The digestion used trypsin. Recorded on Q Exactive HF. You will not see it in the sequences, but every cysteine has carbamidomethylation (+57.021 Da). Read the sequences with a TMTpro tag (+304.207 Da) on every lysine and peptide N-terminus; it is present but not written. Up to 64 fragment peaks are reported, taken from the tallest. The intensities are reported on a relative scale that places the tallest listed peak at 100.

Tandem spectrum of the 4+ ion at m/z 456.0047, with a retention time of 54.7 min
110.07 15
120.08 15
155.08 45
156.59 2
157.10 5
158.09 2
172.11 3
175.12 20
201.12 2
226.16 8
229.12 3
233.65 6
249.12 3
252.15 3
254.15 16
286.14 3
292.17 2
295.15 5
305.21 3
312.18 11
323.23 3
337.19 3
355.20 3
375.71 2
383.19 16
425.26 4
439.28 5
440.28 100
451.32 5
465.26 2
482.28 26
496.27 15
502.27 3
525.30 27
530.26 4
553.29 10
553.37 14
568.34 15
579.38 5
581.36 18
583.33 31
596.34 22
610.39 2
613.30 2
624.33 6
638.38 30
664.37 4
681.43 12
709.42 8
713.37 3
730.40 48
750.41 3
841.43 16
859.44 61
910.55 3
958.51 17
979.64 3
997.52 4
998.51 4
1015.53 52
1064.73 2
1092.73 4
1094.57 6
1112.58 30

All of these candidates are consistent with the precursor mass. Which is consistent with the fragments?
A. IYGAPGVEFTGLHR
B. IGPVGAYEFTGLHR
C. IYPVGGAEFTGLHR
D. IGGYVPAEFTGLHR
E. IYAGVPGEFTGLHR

The answer is A. Series b and y, matched ions: 15 for A, 9 for B, 10 for C, 9 for D and 12 for E.

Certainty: 99%
Assigned peaks: 175.12 -> y1, 312.18 -> y2, 156.59 -> y2(2+), 425.26 -> y3, 482.28 -> y4, 583.33 -> y5, 292.17 -> y5(2+), 730.40 -> y6, 859.44 -> y7, 958.51 -> y8, 1015.53 -> y9, 1112.58 -> y10, 581.36 -> b2, 638.38 -> b3, 709.42 -> b4, 158.09 -> y1-NH3, 295.15 -> y2-NH3, 465.26 -> y4-NH3, 713.37 -> y6-NH3, 841.43 -> y7-H2O, 997.52 -> y9-H2O, 998.51 -> y9-NH3, 1094.57 -> y10-H2O, 553.37 -> a2, 610.39 -> a3, 681.43 -> a4, 155.08 -> int(PG), 157.10 -> int(GV), 201.12 -> int(VE-CO), 229.12 -> int(VE), 249.12 -> int(FT), 254.15 -> int(PGV), 286.14 -> int(GVE), 383.19 -> int(PGVE), 530.26 -> int(PGVEF), 110.07 -> H immonium, 120.08 -> F immonium, 305.21 -> intact tag